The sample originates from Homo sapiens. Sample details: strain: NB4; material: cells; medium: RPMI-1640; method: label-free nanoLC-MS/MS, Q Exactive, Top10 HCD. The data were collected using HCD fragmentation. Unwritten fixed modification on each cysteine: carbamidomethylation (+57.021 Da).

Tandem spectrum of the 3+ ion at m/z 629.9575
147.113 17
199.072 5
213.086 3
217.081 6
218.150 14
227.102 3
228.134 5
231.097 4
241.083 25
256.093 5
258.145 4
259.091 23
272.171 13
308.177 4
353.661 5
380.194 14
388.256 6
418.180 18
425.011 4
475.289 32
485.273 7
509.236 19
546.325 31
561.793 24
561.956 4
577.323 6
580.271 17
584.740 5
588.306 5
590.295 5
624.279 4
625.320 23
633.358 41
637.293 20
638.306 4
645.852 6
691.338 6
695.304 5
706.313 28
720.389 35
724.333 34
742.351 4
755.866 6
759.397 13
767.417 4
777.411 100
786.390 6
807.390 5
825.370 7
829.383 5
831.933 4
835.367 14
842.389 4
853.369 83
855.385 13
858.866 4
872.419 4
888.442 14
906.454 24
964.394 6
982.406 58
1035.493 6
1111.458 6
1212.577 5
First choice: PPGQEAGSEEEGSSASGLAK
Match probability: 99%
Modified residues: none | Formula: C76H122N22O34 | Calculated monoisotopic mass: 1886.8494 Da | Error: +0.7 ppm | Protein match: Clustered mitochondria protein homolog (CLUH, O75153) | Position in protein: 657-676 | Observed mass: 1886.851 Da | Stretches of unproven order: P1-Q4, G17-L18
Fragment matches: 147.113 -> y1 +K, 218.150 -> y2 +A, 388.256 -> y4 +GL, 475.289 -> y5 +S, 546.325 -> y6 +A, 633.358 -> y7 +S, 720.389 -> y8 +S, 777.411 -> y9 +G, 906.454 -> y10 +E, 1035.493 -> y11 +E, 380.194 -> b4, 509.236 -> b5 +E, 580.271 -> b6 +A, 637.293 -> b7 +G, 724.333 -> b8 +S, 853.369 -> b9 +E, 982.406 -> b10 +E, 1111.458 -> b11 +E, 308.177 -> y7-H2O^2+, 759.397 -> y9-H2O, 888.442 -> y10-H2O, 706.313 -> b8-H2O, 835.367 -> b9-H2O, 964.394 -> b10-H2O, 825.370 -> a9, 624.279 -> p-NH3^3+, 199.072 -> internal SE-H2O, 217.081 -> internal SE, 231.097 -> internal EE-CO, 241.083 -> internal EE-H2O, 258.145 -> internal SGL, 259.091 -> internal EE